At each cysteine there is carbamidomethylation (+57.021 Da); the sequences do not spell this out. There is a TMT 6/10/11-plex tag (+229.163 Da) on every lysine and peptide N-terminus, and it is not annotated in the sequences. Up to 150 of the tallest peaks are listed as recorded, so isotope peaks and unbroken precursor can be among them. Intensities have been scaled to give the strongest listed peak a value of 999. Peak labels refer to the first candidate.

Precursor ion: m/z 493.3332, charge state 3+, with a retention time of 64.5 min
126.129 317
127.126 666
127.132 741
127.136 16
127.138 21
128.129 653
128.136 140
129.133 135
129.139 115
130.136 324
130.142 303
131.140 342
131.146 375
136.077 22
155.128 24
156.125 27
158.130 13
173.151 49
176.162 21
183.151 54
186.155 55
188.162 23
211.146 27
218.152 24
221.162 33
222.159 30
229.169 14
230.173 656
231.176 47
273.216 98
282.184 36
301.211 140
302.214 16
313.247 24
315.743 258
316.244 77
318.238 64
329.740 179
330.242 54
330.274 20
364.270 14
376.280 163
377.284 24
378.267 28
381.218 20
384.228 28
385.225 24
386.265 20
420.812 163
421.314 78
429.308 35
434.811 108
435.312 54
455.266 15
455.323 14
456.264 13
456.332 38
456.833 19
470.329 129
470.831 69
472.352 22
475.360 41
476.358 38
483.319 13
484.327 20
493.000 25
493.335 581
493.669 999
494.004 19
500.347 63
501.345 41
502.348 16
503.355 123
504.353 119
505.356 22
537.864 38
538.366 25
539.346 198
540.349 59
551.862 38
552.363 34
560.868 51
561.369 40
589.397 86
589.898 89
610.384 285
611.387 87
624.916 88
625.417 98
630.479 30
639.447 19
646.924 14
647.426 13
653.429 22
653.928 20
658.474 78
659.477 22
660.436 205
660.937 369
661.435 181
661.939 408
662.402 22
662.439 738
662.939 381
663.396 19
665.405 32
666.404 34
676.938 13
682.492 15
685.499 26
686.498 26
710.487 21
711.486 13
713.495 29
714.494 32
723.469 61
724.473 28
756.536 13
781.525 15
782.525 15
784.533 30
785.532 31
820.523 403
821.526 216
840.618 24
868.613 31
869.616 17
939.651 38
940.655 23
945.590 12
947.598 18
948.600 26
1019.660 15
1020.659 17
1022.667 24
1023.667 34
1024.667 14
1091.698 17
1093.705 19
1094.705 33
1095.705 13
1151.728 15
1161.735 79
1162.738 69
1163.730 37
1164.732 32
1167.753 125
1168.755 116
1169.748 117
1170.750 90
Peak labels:
376.28  y1 +K
539.35  y2 +Y
610.38  y3 +A
723.47  y4 +I
820.52  y5 +P
589.40  y6^2+ +K
301.21  b1 +A
658.47  b2 +K
329.74  b2^2+
378.27  b3^2+ +P
868.61  b4 +I
434.81  b4^2+
939.65  b5 +A
470.33  b5^2+
551.86  b6^2+ +Y
273.22  a1
630.48  a2
840.62  a4
493.34  p^3+
282.18  int. PIA
639.45  int. KPIA
136.08  imm(Y)
230.17  tag ion
126.13  reporter ion
127.13  reporter ion
127.13  reporter ion
127.14  reporter ion
127.14  reporter ion
128.13  reporter ion
128.14  reporter ion
129.13  reporter ion
129.14  reporter ion
130.14  reporter ion
130.14  reporter ion
131.14  reporter ion
131.15  reporter ion
231.18  tag ion isotope
302.21  b1 isotope
330.24  b2^2+ isotope
377.28  y1 isotope
435.31  b4^2+ isotope
470.83  b5^2+ isotope
493.67  p^3+ isotope
494.00  p^3+ 2nd isotope
540.35  y2 isotope
552.36  b6^2+ isotope
589.90  y6^2+ isotope
611.39  y3 isotope
659.48  b2 isotope
724.47  y4 isotope
821.53  y5 isotope
869.62  b4 isotope
940.66  b5 isotope
Shortlist:
1. AKPIAYK - 0.99
Modifications: only the fixed ones | Monoisotopic mass: 1476.9637 Da | Mass error: +9.5 ppm | Matched intensity: 62% | Bonds covered: 6 of 6 | Species: Desulfitobacterium hafniense | Residues the ladder does not order: none

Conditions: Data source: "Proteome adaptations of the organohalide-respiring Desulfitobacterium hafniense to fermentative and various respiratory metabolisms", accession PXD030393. Sample organism: Desulfitobacterium hafniense DCB-2. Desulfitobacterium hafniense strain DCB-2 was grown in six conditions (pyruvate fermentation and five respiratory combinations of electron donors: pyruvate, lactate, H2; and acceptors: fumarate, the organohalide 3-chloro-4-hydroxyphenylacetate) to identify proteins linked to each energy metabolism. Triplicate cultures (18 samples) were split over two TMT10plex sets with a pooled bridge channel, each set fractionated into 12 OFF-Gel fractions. Protease used: trypsin. Fragmentation: HCD; instrument: Orbitrap Fusion Lumos.